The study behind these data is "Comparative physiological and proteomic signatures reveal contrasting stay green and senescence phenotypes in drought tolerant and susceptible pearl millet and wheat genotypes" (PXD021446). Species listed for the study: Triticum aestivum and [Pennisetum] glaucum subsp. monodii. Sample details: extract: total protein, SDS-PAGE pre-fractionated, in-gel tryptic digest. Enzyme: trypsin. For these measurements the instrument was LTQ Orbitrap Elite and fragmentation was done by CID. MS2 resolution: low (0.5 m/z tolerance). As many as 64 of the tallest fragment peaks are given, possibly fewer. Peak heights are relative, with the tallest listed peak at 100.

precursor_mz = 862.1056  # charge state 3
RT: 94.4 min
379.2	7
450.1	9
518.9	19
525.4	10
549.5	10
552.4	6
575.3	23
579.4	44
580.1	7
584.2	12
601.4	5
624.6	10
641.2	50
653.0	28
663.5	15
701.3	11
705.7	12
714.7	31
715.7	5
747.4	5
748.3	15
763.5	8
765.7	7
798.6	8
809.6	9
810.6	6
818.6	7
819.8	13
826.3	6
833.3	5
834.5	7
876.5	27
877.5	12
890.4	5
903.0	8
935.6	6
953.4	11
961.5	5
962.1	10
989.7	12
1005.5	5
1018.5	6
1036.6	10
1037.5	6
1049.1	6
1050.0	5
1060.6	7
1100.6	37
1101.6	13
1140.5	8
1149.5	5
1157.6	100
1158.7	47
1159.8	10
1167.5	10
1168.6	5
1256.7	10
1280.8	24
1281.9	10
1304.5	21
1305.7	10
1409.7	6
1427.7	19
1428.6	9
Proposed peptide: LYQM[+15.9949]QESGTLLFPAINVNDSVTK [99%]
Chemical formula: C114H182N28O38S
Precursor error: +2.3 ppm
Intensity explained: 64%
Bond coverage: 11 of 22
Neutral mass: 2583.295 Da
Order taken from the database: L1-M4, Q5-E6, S7-G8, T9-L10, N16-V17, D19-K23
Fragment ions:
| m/z | ion |
|---|---|
| 1157.6 | y(11) |
| 641.2 | b(11)++ |
| 1158.7 | y(11) M+1 |
| 579.4 | y(11)++ |
| 714.7 | b(12)++ |
| 653.0 | y(12)++ |
| 876.5 | y(8) |
| 1280.8 | b(11) |
| 1304.5 | y(12) |
| 1427.7 | b(12) |
| 663.5 | y(6) |
| 705.7 | b(12)-H2O++ |
| 989.7 | y(9) |
| 877.5 | y(8) M+1 |
| 953.4 | b(8) |
| 1036.6 | b(9)-H2O |
| 549.5 | y(5) |
| 1281.9 | b(11) M+1 |
| 1167.5 | b(10) |
| 1305.7 | y(12) M+1 |
| 1428.6 | b(12) M+1 |
| 809.6 | b(6) |
| 798.6 | b(14)++ |
| 903.0 | b(16)-H2O++ |
| 1060.6 | y(10) |
| 1409.7 | b(12)-H2O |
| 552.4 | b(4) |
| 1018.5 | b(18)++ |
| 1149.5 | b(10)-H2O |
| 961.5 | b(17)++ |
| 1168.6 | b(10) M+1 |